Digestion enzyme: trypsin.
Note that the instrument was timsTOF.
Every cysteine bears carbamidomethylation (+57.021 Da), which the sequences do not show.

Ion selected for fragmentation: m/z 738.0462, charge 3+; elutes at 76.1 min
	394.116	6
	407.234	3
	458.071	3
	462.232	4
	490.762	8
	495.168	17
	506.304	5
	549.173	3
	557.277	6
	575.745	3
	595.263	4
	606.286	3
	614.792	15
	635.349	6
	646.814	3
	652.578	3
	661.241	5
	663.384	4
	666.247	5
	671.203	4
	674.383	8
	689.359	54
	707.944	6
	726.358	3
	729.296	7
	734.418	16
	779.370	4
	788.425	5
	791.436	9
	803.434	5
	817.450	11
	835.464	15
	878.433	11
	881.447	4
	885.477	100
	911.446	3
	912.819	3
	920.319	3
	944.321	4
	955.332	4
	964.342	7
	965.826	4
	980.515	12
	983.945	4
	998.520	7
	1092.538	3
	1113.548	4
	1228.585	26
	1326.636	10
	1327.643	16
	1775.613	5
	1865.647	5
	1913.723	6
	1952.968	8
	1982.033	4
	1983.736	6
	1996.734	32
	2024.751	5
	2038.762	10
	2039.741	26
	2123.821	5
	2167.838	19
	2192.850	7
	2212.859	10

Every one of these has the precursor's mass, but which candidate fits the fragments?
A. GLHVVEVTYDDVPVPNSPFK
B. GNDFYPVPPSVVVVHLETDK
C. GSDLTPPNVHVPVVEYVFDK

GLHVVEVTYDDVPVPNSPFK, labeled A. Match counts for b and y ions: 15 for A, 0 for B and 2 for C.

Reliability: 99%
Annotation: 885.477 y8, 689.359 y6, 1228.585 b11, 495.168 int(TYDD), 1327.643 b12, 734.418 b7, 835.464 b8, 614.792 b11++, 980.515 b9-H2O, 817.450 b8-H2O, 490.762 b9-H2O++, 998.520 b9, 557.277 b10++, 635.349 b6, 788.425 y7, 506.304 b5, 1113.548 b10, 407.234 b4, 911.446 b17++